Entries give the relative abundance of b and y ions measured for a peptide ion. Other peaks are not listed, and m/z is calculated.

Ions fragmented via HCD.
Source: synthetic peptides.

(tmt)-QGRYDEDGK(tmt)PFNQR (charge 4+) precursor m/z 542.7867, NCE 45
	(120.08,18) immonium F
	(175.12,97) y1
	(286.18,30) b3++
	(303.18,11) y2
	(331.17,6) y5++
	(358.23,28) b1
	(359.21,2) y7+++
	(367.71,3) b4++
	(415.25,19) b2
	(417.22,20) y3
	(425.22,77) b5++
	(489.75,14) b6++
	(503.27,27) b9+++
	(509.80,4) y6++
	(538.31,57) y7++
	(547.26,58) b7++
	(564.29,20) y4
	(575.77,13) b8++
	(585.30,6) y12+++
	(595.83,10) y8++
	(622.66,3) b12+++
	(660.35,18) y9++
	(661.34,100) y5
	(665.34,8) b13+++
	(717.86,9) y10++
	(734.41,4) b4
	(799.39,6) y11++
	(849.44,8) b5
	(1093.51,10) b7
	(1150.53,12) b8

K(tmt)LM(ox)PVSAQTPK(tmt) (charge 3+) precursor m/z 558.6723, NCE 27
	(237.17,10) y2++
	(287.69,5) y3++
	(309.70,13) b3++
	(358.22,7) b4++
	(376.28,13) y1
	(407.76,18) b5++
	(451.27,15) b6++
	(471.35,33) b2
	(473.33,100) y2
	(486.79,13) b7++
	(528.82,22) y8++
	(550.82,12) b8++
	(574.38,33) y3
	(601.34,37) b9++
	(602.33,7) y9++
	(618.38,82) b3
	(702.43,22) y4
	(773.47,12) y5
	(814.51,12) b5
	(860.50,47) y6
	(901.54,8) b6
	(972.57,8) b7
	(1056.63,5) y8

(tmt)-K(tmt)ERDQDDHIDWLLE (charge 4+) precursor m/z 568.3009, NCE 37
	(148.06,14) y1
	(261.14,11) y2
	(358.74,2) b2++
	(410.90,2) b6+++
	(449.24,36) b7+++
	(494.30,4) b4++
	(494.93,23) b8+++
	(532.62,4) b9+++
	(570.97,100) b10+++
	(615.85,8) b6++
	(632.99,5) b11+++
	(670.69,2) b12+++
	(673.36,22) b7++
	(741.89,16) b8++
	(798.43,2) b9++
	(855.94,13) b10++

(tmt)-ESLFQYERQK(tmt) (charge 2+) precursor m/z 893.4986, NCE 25
	(359.21,29) b1
	(376.28,22) y1
	(446.24,14) b2
	(504.33,22) y2
	(559.33,26) b3
	(660.44,50) y3
	(705.86,13) b9++
	(706.40,18) b4
	(714.40,100) y9++
	(789.48,9) y4
	(834.46,17) b5
	(952.54,17) y5
	(1080.60,23) y6
	(1126.56,46) b7
	(1227.67,25) y7
	(1282.66,15) b8
	(1340.75,13) y8
	(1410.72,16) b9

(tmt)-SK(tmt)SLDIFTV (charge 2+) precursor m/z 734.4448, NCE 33
	(219.13,8) y2
	(366.20,2) y3
	(437.79,3) b4++
	(495.31,100) b5++
	(551.85,44) b6++
	(625.38,60) b7++
	(675.91,33) b8++
	(989.60,6) b5
	(1102.69,4) b6
	(1249.76,3) b7

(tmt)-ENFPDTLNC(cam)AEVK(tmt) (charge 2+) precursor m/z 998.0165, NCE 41
	(359.21,69) b1
	(376.28,57) y1
	(473.26,100) b2
	(475.34,33) y2
	(604.39,16) y3
	(620.32,42) b3
	(675.42,12) y4
	(717.38,3) b4
	(832.40,41) b5
	(835.45,11) y5
	(933.45,15) b6
	(949.50,11) y6
	(1046.54,4) b7
	(1062.58,4) y7
	(1160.58,5) b8
	(1163.63,6) y8
	(1320.61,2) b9
	(1375.71,5) y10
	(1391.65,1) b10

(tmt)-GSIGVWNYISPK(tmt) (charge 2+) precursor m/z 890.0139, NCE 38
	(287.19,12) b1
	(374.22,23) b2
	(376.28,39) y1
	(473.33,100) y2
	(487.31,20) b3
	(544.33,51) b4
	(560.36,42) y3
	(643.40,46) b5
	(673.44,11) y4
	(829.48,16) b6
	(836.51,7) y5
	(943.52,26) b7
	(950.55,4) y6
	(1106.58,17) b8
	(1136.63,4) y7
	(1219.67,10) b9
	(1306.70,6) b10

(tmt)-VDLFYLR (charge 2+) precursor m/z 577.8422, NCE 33
	(175.12,100) y1
	(288.20,6) y2
	(329.24,21) b1
	(444.27,80) b2
	(451.27,5) y3
	(557.35,37) b3
	(598.33,6) y4
	(704.42,67) b4
	(711.42,61) y5
	(826.45,20) y6
	(867.48,56) b5
	(980.57,19) b6